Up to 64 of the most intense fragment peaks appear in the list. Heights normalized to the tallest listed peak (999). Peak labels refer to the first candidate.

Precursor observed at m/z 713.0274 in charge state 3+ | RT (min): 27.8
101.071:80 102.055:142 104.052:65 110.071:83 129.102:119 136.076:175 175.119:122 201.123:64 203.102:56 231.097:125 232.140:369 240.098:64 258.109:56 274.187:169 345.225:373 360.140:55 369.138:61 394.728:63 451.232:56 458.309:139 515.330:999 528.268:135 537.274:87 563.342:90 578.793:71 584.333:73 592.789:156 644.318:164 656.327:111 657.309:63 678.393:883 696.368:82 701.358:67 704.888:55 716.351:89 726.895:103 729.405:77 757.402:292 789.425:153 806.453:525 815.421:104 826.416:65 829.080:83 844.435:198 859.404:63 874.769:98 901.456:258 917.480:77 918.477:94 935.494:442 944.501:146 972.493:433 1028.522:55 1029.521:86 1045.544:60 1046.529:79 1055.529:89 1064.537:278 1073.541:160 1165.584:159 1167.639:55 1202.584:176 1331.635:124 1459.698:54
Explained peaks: imm. Q (101.071), imm. E (102.055), imm. M (104.052), imm. Y (136.076), y1+ (175.119), LS internal (201.123), TE-CO internal (203.102), TE internal (231.097), y2+ (232.140), EQ-H2O internal (240.098), EQ internal (258.109), y3+ (345.225), TEE internal (360.140), b8++ (451.232), y4+ (458.309), y5+ (515.330), b10-H2O++ (528.268), b10++ (537.274), b11-H2O++ (592.789), b5+ (644.318), b12-H2O++ (657.309), y6+ (678.393), a6+ (729.405), b6+ (757.402), y7-NH3+ (789.425), y7+ (806.453), b7+ (844.435), b8+ (901.456), y8-H2O+ (917.480), y8+ (935.494), a9+ (944.501), b9+ (972.493), a10+ (1045.544), y9-H2O+ (1046.529), b10-H2O+ (1055.529), y9+ (1064.537), b10+ (1073.541), y10+ (1165.584), b11+ (1202.584), b12+ (1331.635)
Hits: {"LNREMLSGATEEQYGIIGR": "very strong, 99%"}
Mods: none
Elemental formula: C90H149N27O31S
Matched intensity: 80%
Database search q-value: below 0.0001
Source protein: Aminopeptidase (Amuc_1280, B2URM0)
Protein positions: 61-79
Species: Akkermansia muciniphila
Observed mass: 2136.060 Da

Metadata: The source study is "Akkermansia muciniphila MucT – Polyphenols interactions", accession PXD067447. The biological material was derived from Akkermansia muciniphila ATCC BAA-835. Experimental condition: strain: MucT (ATCC BAA-835); material: cells; medium: basal medium; treatment: vehicle control; time: 12 h. The digestion used trypsin. The spectra come from Orbitrap Exploris 480, and fragmentation was by HCD.